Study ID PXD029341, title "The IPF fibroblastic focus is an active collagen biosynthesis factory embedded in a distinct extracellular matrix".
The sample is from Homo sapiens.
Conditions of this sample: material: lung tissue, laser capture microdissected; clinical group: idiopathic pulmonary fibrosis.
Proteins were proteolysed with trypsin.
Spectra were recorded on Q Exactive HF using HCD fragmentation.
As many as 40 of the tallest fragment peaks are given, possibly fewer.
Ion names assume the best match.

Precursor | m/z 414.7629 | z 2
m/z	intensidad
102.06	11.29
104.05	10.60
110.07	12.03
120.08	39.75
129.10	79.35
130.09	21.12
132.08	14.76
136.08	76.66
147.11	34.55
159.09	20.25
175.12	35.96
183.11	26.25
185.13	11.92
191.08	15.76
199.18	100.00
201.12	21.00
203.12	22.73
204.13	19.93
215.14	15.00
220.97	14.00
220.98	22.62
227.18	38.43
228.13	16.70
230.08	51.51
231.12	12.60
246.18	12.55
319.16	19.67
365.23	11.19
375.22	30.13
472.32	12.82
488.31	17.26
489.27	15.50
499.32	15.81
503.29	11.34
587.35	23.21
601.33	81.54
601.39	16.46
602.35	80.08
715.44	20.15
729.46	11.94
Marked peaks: y1 at 147.11 | y4 at 489.27 | y5 at 602.35 | y6 at 715.44 | b2 at 227.18 | y1-H2O at 129.10 | y1-NH3 at 130.09 | a2 at 199.18
Best hit: LLLLNDK
Chance of being right: 0.50
Next best: LIVQLDK, 0.30; none of these, 0.20
Observed mass: 827.511 Da